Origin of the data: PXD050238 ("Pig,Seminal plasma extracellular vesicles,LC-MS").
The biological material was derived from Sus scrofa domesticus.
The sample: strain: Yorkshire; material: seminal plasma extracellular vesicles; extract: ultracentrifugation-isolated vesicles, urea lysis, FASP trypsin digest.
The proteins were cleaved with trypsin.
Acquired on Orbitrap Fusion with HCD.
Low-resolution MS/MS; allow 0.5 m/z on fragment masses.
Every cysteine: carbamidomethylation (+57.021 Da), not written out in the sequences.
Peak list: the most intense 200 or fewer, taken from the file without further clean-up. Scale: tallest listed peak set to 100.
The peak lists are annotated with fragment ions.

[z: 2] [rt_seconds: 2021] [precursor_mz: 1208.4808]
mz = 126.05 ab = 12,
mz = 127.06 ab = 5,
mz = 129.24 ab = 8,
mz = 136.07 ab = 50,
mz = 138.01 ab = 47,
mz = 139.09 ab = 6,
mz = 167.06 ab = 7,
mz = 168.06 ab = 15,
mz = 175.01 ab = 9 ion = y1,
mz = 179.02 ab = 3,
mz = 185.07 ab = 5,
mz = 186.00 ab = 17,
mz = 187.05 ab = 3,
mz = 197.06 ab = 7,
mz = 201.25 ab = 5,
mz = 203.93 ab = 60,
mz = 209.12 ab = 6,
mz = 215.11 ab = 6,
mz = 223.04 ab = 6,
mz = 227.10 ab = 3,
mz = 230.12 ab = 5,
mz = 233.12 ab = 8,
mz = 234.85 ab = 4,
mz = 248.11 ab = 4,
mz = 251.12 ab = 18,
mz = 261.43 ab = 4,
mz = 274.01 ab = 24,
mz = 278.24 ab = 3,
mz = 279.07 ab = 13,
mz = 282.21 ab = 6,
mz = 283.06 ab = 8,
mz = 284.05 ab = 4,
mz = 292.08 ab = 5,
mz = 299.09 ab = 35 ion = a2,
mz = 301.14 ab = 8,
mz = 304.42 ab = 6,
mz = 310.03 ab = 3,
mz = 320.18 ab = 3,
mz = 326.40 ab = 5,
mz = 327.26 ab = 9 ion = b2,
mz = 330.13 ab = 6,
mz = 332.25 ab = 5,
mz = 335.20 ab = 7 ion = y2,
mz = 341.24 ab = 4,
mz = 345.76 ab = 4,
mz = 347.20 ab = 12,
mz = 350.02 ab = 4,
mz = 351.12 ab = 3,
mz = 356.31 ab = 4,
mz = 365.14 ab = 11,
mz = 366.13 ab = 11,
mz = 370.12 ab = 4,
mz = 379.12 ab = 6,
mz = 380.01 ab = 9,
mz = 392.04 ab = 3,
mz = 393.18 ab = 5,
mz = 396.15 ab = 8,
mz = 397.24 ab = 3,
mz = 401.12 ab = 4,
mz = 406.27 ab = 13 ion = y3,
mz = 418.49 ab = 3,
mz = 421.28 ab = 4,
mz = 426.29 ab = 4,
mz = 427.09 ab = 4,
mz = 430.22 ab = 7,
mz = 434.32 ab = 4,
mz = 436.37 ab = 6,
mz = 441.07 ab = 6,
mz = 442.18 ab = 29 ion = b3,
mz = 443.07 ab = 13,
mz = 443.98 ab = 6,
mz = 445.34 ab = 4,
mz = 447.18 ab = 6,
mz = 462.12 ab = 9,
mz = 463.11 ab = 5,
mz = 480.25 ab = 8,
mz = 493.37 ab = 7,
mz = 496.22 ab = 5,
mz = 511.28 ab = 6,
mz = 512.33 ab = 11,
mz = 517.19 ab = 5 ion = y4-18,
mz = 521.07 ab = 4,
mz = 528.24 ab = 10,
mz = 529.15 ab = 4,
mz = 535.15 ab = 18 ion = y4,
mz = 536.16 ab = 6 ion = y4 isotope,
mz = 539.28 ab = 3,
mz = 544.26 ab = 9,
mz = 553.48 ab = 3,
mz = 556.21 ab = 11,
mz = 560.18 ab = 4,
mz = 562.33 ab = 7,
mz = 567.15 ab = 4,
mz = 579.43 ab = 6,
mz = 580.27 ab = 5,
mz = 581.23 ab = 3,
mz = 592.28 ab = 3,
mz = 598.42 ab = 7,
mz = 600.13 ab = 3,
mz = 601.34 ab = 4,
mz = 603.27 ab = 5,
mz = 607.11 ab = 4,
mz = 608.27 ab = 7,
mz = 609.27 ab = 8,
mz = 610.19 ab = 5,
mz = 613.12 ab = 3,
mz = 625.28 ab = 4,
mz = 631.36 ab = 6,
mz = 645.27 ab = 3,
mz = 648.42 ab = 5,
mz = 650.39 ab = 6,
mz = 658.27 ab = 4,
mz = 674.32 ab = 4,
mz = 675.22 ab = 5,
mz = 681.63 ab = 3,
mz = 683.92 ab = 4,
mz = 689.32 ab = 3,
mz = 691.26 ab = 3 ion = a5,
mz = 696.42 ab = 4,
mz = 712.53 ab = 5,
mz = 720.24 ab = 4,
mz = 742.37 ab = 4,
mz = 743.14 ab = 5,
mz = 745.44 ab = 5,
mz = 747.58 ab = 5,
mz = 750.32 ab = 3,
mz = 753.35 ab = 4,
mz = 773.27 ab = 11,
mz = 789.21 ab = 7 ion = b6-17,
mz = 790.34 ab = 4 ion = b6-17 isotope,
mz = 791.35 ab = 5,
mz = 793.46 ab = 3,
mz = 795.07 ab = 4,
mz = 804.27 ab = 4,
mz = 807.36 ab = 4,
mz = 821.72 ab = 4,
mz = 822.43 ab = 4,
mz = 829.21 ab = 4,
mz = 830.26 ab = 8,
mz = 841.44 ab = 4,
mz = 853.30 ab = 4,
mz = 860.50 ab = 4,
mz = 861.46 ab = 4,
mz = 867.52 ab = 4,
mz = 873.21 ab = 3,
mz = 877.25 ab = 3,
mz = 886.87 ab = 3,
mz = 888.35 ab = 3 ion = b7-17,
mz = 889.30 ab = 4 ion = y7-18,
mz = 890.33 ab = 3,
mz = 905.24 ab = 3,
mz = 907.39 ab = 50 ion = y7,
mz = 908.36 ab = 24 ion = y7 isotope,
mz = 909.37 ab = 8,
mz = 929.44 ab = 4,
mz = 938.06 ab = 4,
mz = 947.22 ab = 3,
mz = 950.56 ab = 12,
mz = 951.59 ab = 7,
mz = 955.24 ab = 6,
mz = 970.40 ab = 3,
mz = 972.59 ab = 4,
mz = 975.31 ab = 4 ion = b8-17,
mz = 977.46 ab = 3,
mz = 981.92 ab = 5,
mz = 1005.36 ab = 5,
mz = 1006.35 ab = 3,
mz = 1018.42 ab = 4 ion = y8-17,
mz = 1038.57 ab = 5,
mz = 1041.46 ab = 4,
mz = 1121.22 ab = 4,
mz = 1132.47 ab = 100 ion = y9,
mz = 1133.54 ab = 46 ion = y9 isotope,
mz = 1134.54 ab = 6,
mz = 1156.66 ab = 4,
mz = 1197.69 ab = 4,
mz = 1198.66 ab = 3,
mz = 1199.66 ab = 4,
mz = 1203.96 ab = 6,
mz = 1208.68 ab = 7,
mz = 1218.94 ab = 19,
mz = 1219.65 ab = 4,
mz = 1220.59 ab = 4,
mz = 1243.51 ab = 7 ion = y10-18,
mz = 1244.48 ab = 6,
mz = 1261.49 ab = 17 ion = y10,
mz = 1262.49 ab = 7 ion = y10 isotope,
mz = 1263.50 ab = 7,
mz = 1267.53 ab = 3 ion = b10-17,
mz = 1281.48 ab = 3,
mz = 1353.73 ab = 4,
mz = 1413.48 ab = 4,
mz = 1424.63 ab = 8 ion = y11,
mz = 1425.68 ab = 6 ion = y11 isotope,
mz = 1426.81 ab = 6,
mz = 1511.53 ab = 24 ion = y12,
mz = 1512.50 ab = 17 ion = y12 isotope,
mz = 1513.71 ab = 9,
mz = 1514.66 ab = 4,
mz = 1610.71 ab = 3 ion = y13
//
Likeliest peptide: YYDYNSVSYEPQPCDEACR
How sure: 99%
Not ruled out: -
PTMs: only the fixed ones | Elemental formula: C103H142N26O38S2 | Error: +2.1 ppm | Intensity explained: 30% | Cleavages seen: 12 of 18 | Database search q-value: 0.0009 | Observed mass: 2414.947 Da